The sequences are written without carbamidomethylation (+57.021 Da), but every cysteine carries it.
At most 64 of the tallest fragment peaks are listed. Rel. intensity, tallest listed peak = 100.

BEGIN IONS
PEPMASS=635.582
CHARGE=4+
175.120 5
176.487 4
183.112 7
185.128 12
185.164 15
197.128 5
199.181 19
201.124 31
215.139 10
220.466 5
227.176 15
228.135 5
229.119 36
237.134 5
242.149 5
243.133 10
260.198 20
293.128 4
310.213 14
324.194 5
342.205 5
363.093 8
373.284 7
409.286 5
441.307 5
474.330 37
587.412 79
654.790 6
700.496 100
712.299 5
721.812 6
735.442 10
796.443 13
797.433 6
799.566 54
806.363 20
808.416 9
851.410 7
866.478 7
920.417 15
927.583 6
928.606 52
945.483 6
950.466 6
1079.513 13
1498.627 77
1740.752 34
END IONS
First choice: DNHNKLEVESCDGLEVILTLLK
Posterior probability: 0.99
Other candidates: nothing close
Modified residues: only the fixed ones
Elemental formula: C109H183N29O38S
Monoisotopic mass: 2538.3000 Da
Backbone bonds with an ion: 11 of 21
Organism: Danio rerio
Order not shown by the fragments: D1-E7, S10-G13, L21-K22
Fragment ions:
| m/z | ion |
|---|---|
| 700.50 | y6 |
| 587.41 | y5 |
| 1498.63 | b13 |
| 799.57 | y7 |
| 928.61 | y8 |
| 474.33 | y4 |
| 229.12 | internal EV |
| 1740.75 | b15 |
| 201.12 | internal EV-CO |
| 260.20 | y2 |
| 806.36 | b14++ |
| 199.18 | internal IL-CO |
| 227.18 | internal IL |
| 920.42 | b16++ |
| 1079.51 | b9 |
| 215.14 | internal LT |
| 243.13 | internal LE |
| 373.28 | y3 |
| 851.41 | b7 |
| 654.79 | b11-H2O++ |
| 950.47 | b8 |
| 324.19 | internal LEV-H2O |
| 197.13 | internal LT-H2O |
| 441.31 | internal ILTL |
| 342.21 | internal LEV |
| 712.30 | b12-H2O++ |

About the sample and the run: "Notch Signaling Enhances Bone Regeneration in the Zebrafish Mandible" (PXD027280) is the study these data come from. In terms of species, the sample is from Danio rerio. Experimental condition: material: regenerating mandible tissue. Digested with trypsin. Measured on Q Exactive HF. Fragment peaks have been charge-reduced to 1+ wherever their charge could be determined.